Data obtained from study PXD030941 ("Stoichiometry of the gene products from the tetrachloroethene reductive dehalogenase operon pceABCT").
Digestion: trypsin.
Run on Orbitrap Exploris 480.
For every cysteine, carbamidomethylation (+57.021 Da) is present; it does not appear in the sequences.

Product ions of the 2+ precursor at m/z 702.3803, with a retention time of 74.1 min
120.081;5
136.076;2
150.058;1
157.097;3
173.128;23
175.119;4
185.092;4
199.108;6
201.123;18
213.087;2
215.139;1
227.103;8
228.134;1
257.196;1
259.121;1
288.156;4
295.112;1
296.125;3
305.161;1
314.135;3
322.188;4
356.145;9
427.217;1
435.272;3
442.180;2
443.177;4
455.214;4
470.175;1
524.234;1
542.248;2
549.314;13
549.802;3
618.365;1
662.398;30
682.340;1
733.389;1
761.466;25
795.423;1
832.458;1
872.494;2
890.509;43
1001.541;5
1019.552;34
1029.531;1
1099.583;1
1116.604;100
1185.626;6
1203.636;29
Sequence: SLSPEEVLNIFR
Estimated confidence: secure, 99%
Intensity explained: 95%
Backbone bonds with an ion: 10 of 11
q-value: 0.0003
Residues the ladder does not order: S1-L2
Peak annotations:
175.119	y1
322.188	y2
435.272	y3
549.314	y4
662.398	y5
761.466	y6
890.509	y7
1019.552	y8
1116.604	y9
1203.636	y10
201.123	b2
288.156	b3
305.161	y2-NH3
872.494	y7-H2O
1001.541	y8-H2O
1099.583	y9-NH3
549.802	y9-H2O(2+)
1185.626	y10-H2O
173.128	a2
157.097	int(SP-CO)
185.092	int(SP)
199.108	int(PE-CO)
227.103	int(PE)
228.134	int(LN)
296.125	int(SPE-H2O)
314.135	int(SPE)
356.145	int(PEE)
427.217	int(LSPE)
443.177	int(SPEE)
455.214	int(PEEV)
682.340	int(PEEVLN)
120.081	imm(F)